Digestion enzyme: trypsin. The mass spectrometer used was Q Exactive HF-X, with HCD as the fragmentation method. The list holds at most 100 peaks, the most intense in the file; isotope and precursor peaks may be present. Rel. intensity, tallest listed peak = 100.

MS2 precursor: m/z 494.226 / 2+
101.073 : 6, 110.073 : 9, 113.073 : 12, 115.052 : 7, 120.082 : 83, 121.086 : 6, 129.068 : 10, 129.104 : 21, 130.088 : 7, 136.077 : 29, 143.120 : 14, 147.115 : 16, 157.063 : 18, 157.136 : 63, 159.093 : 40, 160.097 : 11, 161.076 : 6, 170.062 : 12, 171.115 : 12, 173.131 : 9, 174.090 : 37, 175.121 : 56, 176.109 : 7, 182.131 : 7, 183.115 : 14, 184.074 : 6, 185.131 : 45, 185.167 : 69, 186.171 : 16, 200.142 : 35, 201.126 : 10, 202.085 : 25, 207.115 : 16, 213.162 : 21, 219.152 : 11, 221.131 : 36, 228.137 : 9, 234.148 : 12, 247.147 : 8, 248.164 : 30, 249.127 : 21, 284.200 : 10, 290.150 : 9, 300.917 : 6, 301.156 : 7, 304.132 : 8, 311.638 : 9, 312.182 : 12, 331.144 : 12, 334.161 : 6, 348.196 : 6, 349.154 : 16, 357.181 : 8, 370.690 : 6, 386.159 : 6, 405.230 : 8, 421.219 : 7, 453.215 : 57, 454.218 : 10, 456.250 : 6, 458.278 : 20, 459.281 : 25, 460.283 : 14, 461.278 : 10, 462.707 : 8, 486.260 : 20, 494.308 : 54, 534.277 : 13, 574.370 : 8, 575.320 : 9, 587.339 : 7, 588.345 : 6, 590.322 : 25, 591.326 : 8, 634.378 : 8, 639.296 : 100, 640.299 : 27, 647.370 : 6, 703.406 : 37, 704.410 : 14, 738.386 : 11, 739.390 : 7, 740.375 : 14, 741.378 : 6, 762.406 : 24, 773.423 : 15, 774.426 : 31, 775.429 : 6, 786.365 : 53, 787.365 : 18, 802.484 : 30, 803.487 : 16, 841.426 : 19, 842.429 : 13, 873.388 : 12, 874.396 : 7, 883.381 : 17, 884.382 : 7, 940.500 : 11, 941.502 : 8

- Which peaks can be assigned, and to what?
  175.121 y(1); 290.150 y(2); 453.215 y(3); 639.296 y(4); 786.365 y(5); 202.085 b(2); 349.154 b(3); 311.638 y(4)-NH3++; 184.074 b(2)-H2O; 331.144 b(3)-H2O; 174.090 a(2); 120.082 immonium F; 136.077 immonium Y; 159.093 immonium W; 121.086 immonium F isotope; 160.097 immonium W isotope; 454.218 y(3) isotope; 640.299 y(4) isotope; 787.365 y(5) isotope

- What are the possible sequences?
  NSFWYDR 0.99